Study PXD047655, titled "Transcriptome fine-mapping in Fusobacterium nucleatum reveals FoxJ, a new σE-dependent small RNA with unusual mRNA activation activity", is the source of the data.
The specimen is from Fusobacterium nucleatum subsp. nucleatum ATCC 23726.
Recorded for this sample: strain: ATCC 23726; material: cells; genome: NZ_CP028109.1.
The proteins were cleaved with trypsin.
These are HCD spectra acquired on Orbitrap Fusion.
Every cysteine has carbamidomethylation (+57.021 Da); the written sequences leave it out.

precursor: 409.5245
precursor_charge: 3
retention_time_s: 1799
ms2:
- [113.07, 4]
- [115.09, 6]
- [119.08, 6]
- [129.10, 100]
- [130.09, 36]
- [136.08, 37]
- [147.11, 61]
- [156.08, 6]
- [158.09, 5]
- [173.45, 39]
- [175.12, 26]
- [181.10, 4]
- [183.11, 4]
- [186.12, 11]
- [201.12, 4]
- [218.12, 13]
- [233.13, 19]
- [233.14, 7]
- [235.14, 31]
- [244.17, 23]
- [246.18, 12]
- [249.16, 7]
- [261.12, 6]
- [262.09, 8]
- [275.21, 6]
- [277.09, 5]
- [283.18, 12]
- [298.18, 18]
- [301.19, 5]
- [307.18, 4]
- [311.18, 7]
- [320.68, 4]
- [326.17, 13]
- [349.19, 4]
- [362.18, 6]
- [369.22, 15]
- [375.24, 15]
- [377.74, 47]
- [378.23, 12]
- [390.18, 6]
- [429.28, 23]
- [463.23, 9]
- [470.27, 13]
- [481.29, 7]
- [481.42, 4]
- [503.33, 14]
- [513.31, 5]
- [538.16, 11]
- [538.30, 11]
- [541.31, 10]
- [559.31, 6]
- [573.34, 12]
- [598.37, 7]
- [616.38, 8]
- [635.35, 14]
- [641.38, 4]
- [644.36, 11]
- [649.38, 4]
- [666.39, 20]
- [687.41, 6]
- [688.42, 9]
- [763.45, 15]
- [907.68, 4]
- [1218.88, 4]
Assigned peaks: 147.11 is y1 +K, 275.21 is y2 +K, 429.28 is y4 +PG, 262.09 is b2 +TC, 538.16 is b4 +M(+15.99)E, 129.10 is y1-H2O, 130.09 is y1-NH3
Best hit: TCM(+15.99)ELM(+15.99)PGKK
Match confidence: 98%
Elemental formula: C49H87N13O17S3 | Error: +1.0 ppm | Intensity explained: 28% | Bonds covered: 5 of 9 | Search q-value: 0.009 | From protein: Acetate kinase (ackA, Q8RED7) | Position in protein: 134-143 | Order taken from the database: T1-C2, M3-E4, L5-M6, P7-G8